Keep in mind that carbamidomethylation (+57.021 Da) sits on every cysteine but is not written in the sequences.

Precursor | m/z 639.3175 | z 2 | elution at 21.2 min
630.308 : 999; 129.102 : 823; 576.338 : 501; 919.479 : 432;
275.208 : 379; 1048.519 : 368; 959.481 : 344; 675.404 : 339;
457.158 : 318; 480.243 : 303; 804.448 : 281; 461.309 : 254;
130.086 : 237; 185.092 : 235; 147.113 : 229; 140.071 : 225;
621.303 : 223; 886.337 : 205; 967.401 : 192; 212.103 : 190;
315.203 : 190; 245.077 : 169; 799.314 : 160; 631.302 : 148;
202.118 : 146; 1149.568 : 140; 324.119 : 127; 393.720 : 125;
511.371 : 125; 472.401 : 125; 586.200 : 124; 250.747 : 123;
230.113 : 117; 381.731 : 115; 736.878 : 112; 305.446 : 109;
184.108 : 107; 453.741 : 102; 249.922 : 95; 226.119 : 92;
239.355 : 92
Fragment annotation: y1 at 147.113, y2 at 275.208, y4 at 461.309, y5 at 576.338, y6 at 675.404, y7 at 804.448, y8 at 919.479, y9 at 1048.519, y10 at 1149.568, b2 at 230.113, y1-H2O at 129.102, y1-NH3 at 130.086, y7-H2O^2 at 393.720, b2-H2O at 212.103, b4-NH3 at 457.158, b5-NH3 at 586.200, b7-H2O at 799.314, b8-H2O at 886.337, a2 at 202.118, prec-H2O^2 at 630.308, internal ED at 245.077, internal SVK at 315.203
ID: QTEDEVDSVKK
Posterior probability: 99%
Mods: none | Formula: C52H88N14O23 | Mass error: +4.5 ppm | Matched intensity: 69% | Cleavages seen: 9 of 10 | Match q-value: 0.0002 | Precursor neutral mass: 1276.620 Da

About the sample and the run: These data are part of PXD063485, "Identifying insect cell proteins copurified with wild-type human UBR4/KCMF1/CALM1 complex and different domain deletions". Sample source (organism): Trichoplusia ni. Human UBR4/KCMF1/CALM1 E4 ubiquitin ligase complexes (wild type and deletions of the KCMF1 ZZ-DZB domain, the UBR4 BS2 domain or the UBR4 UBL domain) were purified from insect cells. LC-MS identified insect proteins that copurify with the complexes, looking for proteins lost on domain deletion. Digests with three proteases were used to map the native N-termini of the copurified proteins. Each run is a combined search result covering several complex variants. Sample details: strain: High Five cells; material: purified recombinant human UBR4/KCMF1/CALM1 complex with copurified insect proteins; extract: HisTrap affinity and size-exclusion purification. Proteolysis was carried out with trypsin. Spectra from Orbitrap Exploris 480, fragmentation method HCD.